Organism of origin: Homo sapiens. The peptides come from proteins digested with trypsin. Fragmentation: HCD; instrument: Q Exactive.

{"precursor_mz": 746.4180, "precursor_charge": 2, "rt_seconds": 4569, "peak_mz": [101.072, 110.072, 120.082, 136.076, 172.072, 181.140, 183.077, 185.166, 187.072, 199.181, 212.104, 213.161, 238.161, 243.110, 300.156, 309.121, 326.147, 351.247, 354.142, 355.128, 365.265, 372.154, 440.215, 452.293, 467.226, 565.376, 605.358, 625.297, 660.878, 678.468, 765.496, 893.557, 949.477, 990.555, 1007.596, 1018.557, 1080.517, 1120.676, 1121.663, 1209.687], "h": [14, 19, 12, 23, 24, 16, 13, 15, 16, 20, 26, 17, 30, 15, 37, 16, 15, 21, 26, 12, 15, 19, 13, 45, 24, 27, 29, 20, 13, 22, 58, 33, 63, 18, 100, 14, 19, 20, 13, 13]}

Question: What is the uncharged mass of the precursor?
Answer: Mass (neutral) 1490.821 Da, computed as (m/z − 1.00728) × 2.

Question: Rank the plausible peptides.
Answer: EAGNINQSLLTLGR[+6.0201] [99%]

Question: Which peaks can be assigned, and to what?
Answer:
immonium Q 101.072
int GN 172.072
y1 181.140
b2-H2O 183.077
y2 238.161
int NQ 243.110
y3 351.247
b4-H2O 354.142
b4-NH3 355.128
b4 372.154
y4 452.293
b5-H2O 467.226
y5 565.376
y6 678.468
y7 765.496
y8 893.557
y9 1007.596
y10 1120.676